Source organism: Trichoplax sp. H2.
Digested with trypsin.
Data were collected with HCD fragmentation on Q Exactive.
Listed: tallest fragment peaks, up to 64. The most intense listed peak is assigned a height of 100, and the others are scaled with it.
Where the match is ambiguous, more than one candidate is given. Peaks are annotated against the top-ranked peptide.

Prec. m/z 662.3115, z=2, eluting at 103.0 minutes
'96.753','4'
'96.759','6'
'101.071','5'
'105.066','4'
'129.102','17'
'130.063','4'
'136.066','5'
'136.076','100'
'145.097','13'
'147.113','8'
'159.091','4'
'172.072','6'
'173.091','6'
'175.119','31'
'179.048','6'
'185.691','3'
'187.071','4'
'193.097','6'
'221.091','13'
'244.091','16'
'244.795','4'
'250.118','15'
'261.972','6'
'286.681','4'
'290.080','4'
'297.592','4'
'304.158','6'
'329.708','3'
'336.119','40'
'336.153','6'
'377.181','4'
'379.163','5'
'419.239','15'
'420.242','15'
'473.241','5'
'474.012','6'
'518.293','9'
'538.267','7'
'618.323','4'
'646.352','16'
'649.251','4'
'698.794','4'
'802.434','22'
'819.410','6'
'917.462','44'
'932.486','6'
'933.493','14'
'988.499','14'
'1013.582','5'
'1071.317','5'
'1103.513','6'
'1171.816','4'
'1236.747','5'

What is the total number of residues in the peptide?
The peptide has 12 residues.

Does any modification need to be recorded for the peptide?
Yes, it bears deamidation on N5.

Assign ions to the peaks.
[(175.119, "y(1)"), (304.158, "y(2)"), (518.293, "y(4)"), (646.352, "y(5)"), (802.434, "y(7)"), (917.462, "y(8)"), (988.499, "y(9)"), (1103.513, "y(10)"), (221.091, "b(2)"), (336.119, "b(3)"), (193.097, "a(2)"), (187.071, "internal DA"), (244.091, "internal GDA"), (101.071, "Q immonium"), (136.076, "Y immonium")]

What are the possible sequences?
#1 YGDAN(deam)GVQTIER | 99%

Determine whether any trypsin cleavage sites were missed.
Zero.